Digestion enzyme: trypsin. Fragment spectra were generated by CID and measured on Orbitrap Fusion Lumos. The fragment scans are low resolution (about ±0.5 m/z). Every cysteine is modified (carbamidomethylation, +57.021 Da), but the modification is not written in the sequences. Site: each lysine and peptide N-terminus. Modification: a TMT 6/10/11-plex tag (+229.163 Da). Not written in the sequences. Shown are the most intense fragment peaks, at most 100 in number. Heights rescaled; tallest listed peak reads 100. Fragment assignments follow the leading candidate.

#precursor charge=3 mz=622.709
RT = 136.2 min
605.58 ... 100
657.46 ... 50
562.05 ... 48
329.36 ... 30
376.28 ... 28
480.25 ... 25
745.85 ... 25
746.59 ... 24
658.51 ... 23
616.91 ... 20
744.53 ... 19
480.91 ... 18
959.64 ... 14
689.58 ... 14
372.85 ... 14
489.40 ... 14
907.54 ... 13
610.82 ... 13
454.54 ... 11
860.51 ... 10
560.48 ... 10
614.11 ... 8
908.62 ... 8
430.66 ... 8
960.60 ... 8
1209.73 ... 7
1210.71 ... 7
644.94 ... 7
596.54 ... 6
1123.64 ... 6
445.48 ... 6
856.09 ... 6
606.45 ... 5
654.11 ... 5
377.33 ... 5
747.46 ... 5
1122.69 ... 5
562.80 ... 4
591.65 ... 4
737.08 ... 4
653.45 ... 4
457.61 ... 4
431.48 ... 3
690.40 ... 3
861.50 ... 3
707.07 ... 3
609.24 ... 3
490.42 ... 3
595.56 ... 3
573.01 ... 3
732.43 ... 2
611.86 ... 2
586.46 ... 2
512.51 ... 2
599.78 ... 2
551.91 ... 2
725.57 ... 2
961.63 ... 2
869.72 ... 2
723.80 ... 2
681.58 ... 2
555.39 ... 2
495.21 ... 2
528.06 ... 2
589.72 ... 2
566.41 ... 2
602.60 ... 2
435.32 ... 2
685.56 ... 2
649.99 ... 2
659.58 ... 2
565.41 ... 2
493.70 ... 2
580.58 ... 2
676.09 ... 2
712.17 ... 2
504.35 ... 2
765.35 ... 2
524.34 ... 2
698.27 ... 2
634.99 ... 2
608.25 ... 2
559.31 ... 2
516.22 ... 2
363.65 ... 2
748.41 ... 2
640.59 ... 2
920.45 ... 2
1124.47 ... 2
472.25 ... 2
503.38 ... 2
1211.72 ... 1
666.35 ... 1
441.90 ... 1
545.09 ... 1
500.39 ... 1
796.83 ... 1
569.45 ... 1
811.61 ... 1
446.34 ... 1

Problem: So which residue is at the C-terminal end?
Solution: It is lysine (K).

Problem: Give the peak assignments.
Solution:
| m/z | ion |
|---|---|
| 376.28 | y1 +K |
| 489.40 | y2 +I |
| 657.46 | y4 +PA |
| 329.36 | y4^2 |
| 744.53 | y5 +S |
| 372.85 | y5^2 |
| 907.54 | y6 +Y |
| 454.54 | y6^2 |
| 860.51 | b6 |
| 430.66 | b6^2 |
| 959.64 | b7 +V |
| 480.25 | b7^2 |
| 1122.69 | b8 +Y |
| 562.05 | b8^2 |
| 1209.73 | b9 +S |
| 605.58 | b9^2 |
| 745.85 | b12^2 +PAI |
| 560.48 | y3 or y8^2 |
| 689.58 | b11^2 or y10-H2O^2 |
| 616.91 | precursor-H2O^3 |
| 377.33 | y1 iso1 |
| 490.42 | y2 iso1 |
| 658.51 | y4 iso1 |
| 861.50 | b6 iso1 |
| 908.62 | y6 iso1 |
| 960.60 | b7 iso1 |
| 1210.71 | b9 iso1 |

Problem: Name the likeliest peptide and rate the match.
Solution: GLAFELVYSPAIK (confidence 0.99)